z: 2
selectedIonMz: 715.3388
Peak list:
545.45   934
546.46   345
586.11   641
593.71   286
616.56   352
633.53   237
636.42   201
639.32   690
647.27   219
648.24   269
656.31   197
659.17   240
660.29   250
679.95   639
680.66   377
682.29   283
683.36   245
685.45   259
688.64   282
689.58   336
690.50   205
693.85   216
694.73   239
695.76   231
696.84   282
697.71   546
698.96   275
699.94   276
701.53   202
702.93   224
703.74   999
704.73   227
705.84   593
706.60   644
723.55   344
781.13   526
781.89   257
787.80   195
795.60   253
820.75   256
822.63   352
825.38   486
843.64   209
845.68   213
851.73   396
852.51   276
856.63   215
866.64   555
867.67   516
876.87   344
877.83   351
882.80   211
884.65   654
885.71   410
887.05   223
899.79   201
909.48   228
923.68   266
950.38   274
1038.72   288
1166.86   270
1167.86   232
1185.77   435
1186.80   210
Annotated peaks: 636.42 [y5], 723.55 [y6 +S], 822.63 [y7 +V], 923.68 [y8 +T], 1038.72 [y9 +D], 1185.77 [y10 +F], 593.71 [y10(2+)], 909.48 [b8], 706.60 [precursor-H2O(2+)], 1186.80 [y10+i]
Assignment: MLFDTVSDM[Oxidation]LNK, fairly high
Monoisotopic mass: 1428.6629 Da | Explained intensity: 15% | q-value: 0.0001 | Neutral mass: 1428.663 Da

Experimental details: Sample source (organism): Selaginella moellendorffii. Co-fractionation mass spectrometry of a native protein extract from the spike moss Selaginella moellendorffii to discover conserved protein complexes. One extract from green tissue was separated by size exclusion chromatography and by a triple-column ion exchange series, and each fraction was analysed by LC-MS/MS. Sample details: run type: fraction series; material: green tissue; extract: native protein extract, size exclusion chromatography; fraction: SEC fraction 26. Digest: trypsin. For these measurements the instrument was Orbitrap Fusion Lumos. Fragment m/z values are accurate only to about 0.5.